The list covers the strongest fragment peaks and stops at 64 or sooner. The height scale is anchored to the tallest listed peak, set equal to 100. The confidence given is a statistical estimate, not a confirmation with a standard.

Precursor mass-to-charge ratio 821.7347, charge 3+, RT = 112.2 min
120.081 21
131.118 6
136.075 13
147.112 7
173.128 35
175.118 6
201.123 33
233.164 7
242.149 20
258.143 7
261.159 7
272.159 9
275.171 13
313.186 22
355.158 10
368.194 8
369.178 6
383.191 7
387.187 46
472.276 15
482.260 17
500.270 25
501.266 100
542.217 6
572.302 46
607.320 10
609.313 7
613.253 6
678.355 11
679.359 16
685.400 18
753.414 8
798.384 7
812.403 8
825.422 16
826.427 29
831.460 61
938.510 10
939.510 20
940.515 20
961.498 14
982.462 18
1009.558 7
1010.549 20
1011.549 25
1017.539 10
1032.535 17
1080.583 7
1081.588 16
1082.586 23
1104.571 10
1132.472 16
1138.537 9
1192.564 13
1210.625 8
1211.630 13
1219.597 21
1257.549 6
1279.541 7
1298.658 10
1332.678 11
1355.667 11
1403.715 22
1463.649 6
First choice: TVADIPGVNGPSYC[Carbamidomethyl]AEFLAPEQK, firm, 99%
Modifications: carbamidomethylation on C14
Molecular formula: C109H167N27O36S
Error: +1.4 ppm
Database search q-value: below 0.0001
Measured neutral mass: 2462.182 Da
Fragment matches: 147.112 y1 | 275.171 y2 | 501.266 y4 | 572.302 y5 | 961.498 y8 | 1032.535 y9 | 1192.564 y10 | 982.462 y18^2 | 201.123 b2 | 272.159 b3 | 387.187 b4 | 500.270 b5 | 753.414 b8 | 258.143 y2-NH3 | 369.178 b4-H2O | 482.260 b5-H2O | 173.128 a2 | 472.276 a5 | 233.164 int. FL-CO | 261.159 int. FL | 355.158 int. PEQ | 368.194 int. PGVN | 383.191 int. DIPG | 120.081 F immonium | 136.075 Y immonium
Probable co-eluting peptide: AGTGGSEAALFAGDLFR, 2+, precursor 820.41. Ions: 175.118 y1 | 607.320 y5 | 678.355 y6 | 825.422 y7 | 938.510 y8 | 1080.583 y10

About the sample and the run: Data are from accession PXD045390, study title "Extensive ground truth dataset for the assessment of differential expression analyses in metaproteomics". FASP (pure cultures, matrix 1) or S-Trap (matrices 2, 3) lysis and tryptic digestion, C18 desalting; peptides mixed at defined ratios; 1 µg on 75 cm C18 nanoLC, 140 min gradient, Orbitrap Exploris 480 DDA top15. The proteins had been digested by trypsin. The peptide ions were fragmented by HCD; the mass spectrometer was Orbitrap Exploris 480.